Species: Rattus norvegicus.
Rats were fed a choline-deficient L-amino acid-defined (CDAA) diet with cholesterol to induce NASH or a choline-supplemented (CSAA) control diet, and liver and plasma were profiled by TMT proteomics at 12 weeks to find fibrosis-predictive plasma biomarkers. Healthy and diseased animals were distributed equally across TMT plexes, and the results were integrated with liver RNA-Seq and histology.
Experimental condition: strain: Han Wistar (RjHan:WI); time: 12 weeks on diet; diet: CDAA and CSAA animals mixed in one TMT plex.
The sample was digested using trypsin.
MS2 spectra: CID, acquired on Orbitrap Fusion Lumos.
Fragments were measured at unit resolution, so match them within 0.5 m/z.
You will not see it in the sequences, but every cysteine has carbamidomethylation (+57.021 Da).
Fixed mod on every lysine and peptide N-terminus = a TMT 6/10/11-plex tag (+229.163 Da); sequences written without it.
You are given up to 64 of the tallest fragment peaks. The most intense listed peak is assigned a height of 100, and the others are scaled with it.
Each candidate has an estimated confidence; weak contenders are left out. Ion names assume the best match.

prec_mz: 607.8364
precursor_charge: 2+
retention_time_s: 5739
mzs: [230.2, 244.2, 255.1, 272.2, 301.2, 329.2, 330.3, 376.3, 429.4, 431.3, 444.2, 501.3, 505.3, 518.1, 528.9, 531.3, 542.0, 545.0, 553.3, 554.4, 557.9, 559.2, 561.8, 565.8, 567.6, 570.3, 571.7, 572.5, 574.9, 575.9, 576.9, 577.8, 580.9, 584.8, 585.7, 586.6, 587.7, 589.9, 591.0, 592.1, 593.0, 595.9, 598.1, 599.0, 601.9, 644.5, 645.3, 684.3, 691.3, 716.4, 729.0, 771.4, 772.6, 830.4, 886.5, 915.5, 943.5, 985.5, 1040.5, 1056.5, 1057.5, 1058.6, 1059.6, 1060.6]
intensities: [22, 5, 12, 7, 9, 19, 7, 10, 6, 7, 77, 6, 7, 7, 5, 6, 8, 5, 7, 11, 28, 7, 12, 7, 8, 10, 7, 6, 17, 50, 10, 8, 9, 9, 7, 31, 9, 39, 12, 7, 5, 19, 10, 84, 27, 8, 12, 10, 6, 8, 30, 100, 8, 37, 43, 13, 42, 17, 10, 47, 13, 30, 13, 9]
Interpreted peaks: 272.2 y2 +PR | 570.3 y5 +ANL | 684.3 y7 +GG | 771.4 y8 +S | 886.5 y9 +D | 329.2 b1 +V | 444.2 b2 +D | 531.3 b3 +S | 645.3 b5 +GG | 716.4 b6 +A | 830.4 b7 +N | 943.5 b8 +L | 1040.5 b9 +P | 255.1 y2-NH3 | 553.3 y5-NH3 | 301.2 a1 | 915.5 a8 | 599.0 p-H2O²⁺ | 772.6 y8 13C
First choice: VDSGGANLPR - high
PTMs: only the fixed ones | Calculated mass: 1213.6618 Da | Explained intensity: 45% | Bond coverage: 8 of 9 | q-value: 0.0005 | Observed mass: 1213.658 Da | Cleavage: one end was not made by the enzyme